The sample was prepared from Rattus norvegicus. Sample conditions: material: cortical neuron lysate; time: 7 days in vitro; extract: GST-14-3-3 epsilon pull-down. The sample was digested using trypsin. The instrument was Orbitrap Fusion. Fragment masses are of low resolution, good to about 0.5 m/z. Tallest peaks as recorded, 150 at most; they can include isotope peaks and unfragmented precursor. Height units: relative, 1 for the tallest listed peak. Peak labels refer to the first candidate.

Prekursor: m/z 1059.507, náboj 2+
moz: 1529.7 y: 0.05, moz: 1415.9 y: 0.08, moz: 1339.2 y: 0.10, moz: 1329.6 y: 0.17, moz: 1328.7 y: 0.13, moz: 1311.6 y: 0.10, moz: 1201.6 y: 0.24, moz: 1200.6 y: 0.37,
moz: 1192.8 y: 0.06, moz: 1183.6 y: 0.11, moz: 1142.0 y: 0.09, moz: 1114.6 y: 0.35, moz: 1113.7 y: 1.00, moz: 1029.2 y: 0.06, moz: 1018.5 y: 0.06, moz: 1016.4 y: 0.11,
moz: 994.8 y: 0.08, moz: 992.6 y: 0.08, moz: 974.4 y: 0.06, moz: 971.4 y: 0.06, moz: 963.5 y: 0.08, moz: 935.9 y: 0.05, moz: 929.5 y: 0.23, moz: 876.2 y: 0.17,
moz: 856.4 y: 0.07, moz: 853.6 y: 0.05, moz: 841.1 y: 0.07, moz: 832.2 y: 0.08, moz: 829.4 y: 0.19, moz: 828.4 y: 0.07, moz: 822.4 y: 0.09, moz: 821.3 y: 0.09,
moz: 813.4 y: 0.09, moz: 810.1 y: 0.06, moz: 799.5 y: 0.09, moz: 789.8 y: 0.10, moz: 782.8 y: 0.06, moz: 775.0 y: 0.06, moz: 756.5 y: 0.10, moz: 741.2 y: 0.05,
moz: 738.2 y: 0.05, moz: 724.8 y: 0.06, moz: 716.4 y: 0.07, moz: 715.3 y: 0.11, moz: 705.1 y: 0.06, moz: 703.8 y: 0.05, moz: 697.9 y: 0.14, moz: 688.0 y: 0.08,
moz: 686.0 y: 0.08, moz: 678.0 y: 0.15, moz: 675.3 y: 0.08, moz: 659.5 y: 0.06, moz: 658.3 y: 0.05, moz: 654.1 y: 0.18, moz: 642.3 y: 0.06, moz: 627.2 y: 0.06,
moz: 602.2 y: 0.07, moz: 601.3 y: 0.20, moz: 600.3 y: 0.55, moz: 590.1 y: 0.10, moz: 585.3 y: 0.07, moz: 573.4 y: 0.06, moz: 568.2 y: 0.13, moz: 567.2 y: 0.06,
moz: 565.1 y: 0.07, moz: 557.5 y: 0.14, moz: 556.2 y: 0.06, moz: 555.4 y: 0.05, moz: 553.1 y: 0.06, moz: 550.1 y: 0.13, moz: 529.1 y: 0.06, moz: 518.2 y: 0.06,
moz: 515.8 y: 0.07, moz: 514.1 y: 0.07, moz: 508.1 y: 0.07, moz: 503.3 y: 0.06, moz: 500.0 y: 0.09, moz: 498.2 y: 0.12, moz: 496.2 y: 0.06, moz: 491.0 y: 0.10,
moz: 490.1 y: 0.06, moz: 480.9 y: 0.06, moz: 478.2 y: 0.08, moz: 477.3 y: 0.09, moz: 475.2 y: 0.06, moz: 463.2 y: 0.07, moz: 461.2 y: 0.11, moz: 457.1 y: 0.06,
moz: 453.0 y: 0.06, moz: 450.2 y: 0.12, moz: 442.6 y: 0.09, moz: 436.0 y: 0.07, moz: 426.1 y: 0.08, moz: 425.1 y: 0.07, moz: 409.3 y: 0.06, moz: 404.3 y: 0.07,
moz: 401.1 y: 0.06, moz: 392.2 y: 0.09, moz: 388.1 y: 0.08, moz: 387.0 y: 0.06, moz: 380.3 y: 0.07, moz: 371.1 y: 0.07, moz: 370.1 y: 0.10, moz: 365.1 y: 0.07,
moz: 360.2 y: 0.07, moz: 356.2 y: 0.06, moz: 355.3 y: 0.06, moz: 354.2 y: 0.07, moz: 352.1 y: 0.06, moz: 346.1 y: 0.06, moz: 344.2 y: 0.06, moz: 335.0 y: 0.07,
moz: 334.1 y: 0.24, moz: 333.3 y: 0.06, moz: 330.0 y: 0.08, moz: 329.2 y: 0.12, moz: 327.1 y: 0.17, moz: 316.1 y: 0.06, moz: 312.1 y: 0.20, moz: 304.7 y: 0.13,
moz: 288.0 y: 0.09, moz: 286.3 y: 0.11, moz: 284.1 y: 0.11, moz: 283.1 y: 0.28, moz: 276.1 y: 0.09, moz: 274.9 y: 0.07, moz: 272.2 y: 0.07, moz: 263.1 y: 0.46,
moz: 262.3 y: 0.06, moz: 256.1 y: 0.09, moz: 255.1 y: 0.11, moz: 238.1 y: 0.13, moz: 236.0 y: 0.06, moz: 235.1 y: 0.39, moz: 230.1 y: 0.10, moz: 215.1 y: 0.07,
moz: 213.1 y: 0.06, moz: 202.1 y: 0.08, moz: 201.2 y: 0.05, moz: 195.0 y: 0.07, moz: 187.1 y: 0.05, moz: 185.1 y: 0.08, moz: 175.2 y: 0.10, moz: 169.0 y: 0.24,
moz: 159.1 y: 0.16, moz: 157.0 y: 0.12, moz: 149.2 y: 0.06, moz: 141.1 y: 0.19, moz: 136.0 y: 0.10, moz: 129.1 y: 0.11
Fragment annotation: 175.2 is y1 | 272.2 is y2 | 329.2 is y3 | 600.3 is y6 | 715.3 is y7 | 828.4 is y8 | 929.5 is y9 | 1016.4 is y10 | 1113.7 is y11 | 557.5 is y11^2 | 1200.6 is y12 | 1328.7 is y13 | 1529.7 is y15 | 263.1 is b2 | 334.1 is b3 | 518.2 is b5 | 157.0 is y1-18 | 1183.6 is y12-17 | 1311.6 is y13-17 | 316.1 is b3-18 | 235.1 is a2 | 675.3 is a7 | 601.3 is y6 iso1 | 716.4 is y7 iso1 | 1114.6 is y11 iso1 | 1201.6 is y12 iso1
Top hit: DFASPANSQSPSTLDSALGPR - 0.99
Formula: C89H140N26O34
Theoretical neutral mass: 2117.0025 Da
Share of listed intensity explained: 34%
Bonds covered: 15 of 20
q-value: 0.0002
Measured neutral mass: 2116.999 Da
Order not fixed by the main ion series: D1-F2, S4-P5, N7-S8, S16-L18